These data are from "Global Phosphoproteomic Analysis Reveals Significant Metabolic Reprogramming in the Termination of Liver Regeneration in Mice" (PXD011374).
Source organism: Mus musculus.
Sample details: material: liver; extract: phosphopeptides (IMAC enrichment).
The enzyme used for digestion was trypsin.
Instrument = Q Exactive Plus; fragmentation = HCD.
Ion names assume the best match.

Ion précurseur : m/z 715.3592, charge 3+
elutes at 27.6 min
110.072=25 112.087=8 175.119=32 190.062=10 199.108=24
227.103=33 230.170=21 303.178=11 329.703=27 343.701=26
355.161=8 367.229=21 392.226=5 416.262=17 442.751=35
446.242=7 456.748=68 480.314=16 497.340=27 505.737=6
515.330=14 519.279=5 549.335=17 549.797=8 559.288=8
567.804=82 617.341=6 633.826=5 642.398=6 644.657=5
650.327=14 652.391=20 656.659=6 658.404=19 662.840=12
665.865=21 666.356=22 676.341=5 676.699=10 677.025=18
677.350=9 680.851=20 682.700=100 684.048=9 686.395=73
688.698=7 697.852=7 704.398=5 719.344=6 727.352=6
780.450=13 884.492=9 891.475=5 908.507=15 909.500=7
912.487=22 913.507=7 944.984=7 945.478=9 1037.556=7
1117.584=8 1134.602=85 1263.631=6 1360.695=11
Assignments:
175.12 y1+
303.18 y2+
416.26 y3+
515.33 y4+
652.39 y5+
780.45 y6+
908.51 y7+
1037.56 y8+
519.28 y8++
1134.60 y9+
567.80 y9++
1360.70 y11+
680.85 y11++
367.23 b1+
480.31 b2+
505.74 b6++
891.48 y7-NH3+
446.24 y7-NH3++
1117.58 y9-NH3+
559.29 y9-NH3++
549.34 b3-H3PO4+
686.40 b4-H3PO4+
343.70 b4-H3PO4++
392.23 b5-H3PO4++
912.49 b6-H3PO4+
456.75 b6-H3PO4++
633.83 b9-H3PO4++
697.85 b10-H3PO4++
682.70 parent-H3PO4+++
199.11 int(PE-CO)
227.10 int(PE)
355.16 int(PEQ)
719.34 int(PEQQHV)
110.07 immonium H
112.09 immonium R-NH3
230.17 whole tag
Match: [+229.1629]-HLS[+79.9663]HPEPEQQHVIQR
Reliability: secure, 99%
Competing matches: none close
Modified residues: a TMT 6/10/11-plex tag on the N-terminus and phosphorylation on S3 | Chemical formula: C87[13C]4H144N28[15N]O29P | Monoisotopic mass: 2143.0527 Da | Precursor error: +1.4 ppm | Protein's organism: Mus musculus | Measured neutral mass: 2143.056 Da